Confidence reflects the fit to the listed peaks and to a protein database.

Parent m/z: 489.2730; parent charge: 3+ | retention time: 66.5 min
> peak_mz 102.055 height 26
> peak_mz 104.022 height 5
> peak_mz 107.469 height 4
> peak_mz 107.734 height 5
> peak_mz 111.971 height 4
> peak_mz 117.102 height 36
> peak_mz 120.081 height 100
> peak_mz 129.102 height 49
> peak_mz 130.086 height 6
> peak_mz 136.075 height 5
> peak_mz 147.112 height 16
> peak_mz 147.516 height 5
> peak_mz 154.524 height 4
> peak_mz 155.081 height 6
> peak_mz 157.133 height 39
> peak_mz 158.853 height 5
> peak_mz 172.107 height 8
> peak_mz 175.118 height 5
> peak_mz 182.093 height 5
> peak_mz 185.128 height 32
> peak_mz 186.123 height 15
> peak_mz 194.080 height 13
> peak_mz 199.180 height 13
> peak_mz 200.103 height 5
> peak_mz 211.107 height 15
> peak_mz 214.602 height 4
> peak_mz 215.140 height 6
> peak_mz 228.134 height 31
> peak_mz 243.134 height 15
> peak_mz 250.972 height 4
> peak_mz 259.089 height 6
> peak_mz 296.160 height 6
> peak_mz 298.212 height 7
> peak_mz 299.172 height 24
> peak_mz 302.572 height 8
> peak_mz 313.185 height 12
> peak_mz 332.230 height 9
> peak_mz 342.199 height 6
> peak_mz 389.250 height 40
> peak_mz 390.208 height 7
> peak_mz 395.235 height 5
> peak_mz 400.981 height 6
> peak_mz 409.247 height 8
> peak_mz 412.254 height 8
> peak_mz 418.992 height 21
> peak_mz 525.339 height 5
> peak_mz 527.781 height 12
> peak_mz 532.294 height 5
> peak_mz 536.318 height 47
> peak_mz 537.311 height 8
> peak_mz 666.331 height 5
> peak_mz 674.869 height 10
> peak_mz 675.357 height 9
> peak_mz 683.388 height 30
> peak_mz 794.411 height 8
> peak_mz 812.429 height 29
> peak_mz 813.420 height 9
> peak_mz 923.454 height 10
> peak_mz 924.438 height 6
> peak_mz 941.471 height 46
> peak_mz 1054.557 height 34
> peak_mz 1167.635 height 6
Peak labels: y1 +K (147.112) | y3 +GK (332.230) | y4 +G (389.250) | y5 +F (536.318) | y6 +F (683.388) | y6(2+) (342.199) | y7 +E (812.429) | y8 +E (941.471) | y9 +L (1054.557) | y9(2+) (527.781) | y10 +L (1167.635) | b2 +VQ (228.134) | b3 +A (299.172) | b4 +L (412.254) | b5 +L (525.339) | y1-H2O (129.102) | y1-NH3 (130.086) | y7-H2O (794.411) | y8-H2O (923.454) | y8-NH3 (924.438) | y12-H2O(2+) (674.869) | y12-NH3(2+) (675.357) | b2-NH3 (211.107) | b4-NH3 (395.235) | int(AL-CO) (157.133) | int(QA-CO) (172.107) | int(AL) (185.128) | int(GK) (186.123) | int(QA) (200.103) | int(LE-CO) (215.140) | int(LE) (243.134) | int(ALL) (298.212) | int(QAL) (313.185) | imm(E) (102.055) | imm(F) (120.081)
Peptide candidates:
1. VQALLEEFFGGKK, probability 0.99
Mods: none | Molecular formula: C69H108N16O19 | Matched intensity: 77% | From protein: Endoplasmic reticulum chaperone BIP (ASPBRDRAFT_25437, A0A1L9V1X6) | Location: 390-402 | Taxon: Aspergillus brasiliensis | Neutral mass: 1464.797 Da

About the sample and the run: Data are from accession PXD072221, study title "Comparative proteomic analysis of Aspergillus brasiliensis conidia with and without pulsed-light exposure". The sample was obtained from Aspergillus brasiliensis CBS 101740. The sample: strain: CBS 101740; material: conidia; treatment: pulsed light; dose: 1.24 J/cm2. The protease here was trypsin. Note that the instrument was Q Exactive HF.